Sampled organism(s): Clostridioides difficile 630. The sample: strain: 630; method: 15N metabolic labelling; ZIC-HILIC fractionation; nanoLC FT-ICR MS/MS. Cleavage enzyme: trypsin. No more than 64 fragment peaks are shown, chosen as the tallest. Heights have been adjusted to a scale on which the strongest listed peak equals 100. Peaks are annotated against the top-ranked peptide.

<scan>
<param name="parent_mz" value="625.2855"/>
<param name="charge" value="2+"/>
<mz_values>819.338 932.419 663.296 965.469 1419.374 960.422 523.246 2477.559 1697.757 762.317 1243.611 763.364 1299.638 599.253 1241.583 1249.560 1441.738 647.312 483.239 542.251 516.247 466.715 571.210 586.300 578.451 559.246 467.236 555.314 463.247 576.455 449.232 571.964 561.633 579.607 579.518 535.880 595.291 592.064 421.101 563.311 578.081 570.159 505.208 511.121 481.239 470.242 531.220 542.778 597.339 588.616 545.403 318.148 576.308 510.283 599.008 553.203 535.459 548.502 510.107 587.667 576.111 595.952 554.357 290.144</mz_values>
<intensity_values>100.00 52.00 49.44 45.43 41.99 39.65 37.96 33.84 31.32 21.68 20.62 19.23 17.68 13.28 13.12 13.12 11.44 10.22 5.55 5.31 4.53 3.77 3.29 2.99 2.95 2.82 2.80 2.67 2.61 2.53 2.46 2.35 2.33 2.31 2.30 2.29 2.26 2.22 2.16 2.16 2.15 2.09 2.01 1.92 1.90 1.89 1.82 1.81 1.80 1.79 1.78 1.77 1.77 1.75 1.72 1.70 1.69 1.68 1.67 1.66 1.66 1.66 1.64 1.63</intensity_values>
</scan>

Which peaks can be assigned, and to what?
290.144 [y2 +DR]; 599.253 [y5 +GHD]; 762.317 [y6 +Y]; 819.338 [y7 +G]; 932.419 [y8 +L]; 466.715 [y8++]; 516.247 [y9++ +V]; 318.148 [b3 +SMV]; 960.422 [b9]; 470.242 [b5-H2O]; 1249.560 [precursor]

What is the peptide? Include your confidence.
* SMVLGYGHDDR (99%)

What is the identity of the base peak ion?
The m/z 819.338 peak is y7, meaning the last 7 residues (GYGHDDR), charge 1+.

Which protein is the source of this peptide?
M18 family aminopeptidase (CD630_10720, Q18AS5), residues 254 to 264.

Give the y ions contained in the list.
y2, y5, y6, y7, y8 and y9.